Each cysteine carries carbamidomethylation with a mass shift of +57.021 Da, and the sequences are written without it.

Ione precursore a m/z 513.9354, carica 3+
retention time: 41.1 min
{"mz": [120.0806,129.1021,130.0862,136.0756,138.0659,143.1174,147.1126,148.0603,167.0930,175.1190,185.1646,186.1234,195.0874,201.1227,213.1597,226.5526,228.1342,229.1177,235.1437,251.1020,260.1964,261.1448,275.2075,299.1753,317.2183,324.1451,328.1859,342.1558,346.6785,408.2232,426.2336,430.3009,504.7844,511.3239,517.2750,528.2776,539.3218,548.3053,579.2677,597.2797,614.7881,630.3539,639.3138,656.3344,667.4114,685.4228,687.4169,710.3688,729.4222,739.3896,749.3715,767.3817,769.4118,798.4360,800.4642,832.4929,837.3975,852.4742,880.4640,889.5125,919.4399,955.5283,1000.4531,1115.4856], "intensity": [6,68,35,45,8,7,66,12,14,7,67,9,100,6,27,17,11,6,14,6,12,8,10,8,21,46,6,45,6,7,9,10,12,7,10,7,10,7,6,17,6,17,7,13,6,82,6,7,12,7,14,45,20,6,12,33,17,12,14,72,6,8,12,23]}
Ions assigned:
129.1021 y1-H2O
130.0862 y1-NH3
136.0756 imm(Y)
147.1126 y1
185.1646 a2
213.1597 b2
275.2075 y2
328.1859 internal-VID
548.3053 y5
614.7881 y11++
837.3975 y8
1000.4531 y9
1115.4856 y10
Candidate: LVVIDYSSDGTDKK
ID confidence: 0.99
Calculated monoisotopic mass: 1538.7828 Da; Mass error: +1.0 ppm; Explained intensity: 31%; Cleavages seen: 8 of 13; Source protein: Glycoside hydrolase, end-alpha-1,4-polygalactosaminidase (Ferpe_0233, H9UA39); Protein positions: 54-67; Observed mass: 1538.784 Da

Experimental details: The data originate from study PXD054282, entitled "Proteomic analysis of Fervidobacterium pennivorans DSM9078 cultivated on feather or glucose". Sample source (organism): Fervidobacterium pennivorans DSM 9078. The sample: strain: DSM 9078; genome: CP003260. Proteolysis: trypsin. Instrument: Orbitrap Exploris 480.